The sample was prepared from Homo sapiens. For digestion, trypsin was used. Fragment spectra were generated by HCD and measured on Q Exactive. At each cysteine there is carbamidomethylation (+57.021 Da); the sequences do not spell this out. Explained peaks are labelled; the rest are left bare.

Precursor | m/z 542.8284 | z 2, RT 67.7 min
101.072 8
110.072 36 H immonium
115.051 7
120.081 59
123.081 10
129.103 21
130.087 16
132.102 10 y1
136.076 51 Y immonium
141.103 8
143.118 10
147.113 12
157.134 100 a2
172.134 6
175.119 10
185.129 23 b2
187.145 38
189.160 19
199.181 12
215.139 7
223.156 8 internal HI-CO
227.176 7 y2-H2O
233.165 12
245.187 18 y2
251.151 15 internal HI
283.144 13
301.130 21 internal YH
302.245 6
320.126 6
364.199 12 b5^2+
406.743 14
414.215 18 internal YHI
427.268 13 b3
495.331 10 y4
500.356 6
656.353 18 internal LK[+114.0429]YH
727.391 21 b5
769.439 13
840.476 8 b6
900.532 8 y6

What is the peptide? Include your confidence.
ALK[+114.0429]YHILL (0.99)

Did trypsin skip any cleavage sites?
No missed cleavages.

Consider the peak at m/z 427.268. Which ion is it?
m/z 427.268 is assigned as b3, that is, the first 3 residues (ALK), charge 1+.

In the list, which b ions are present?
b2, b3, b5 and b6.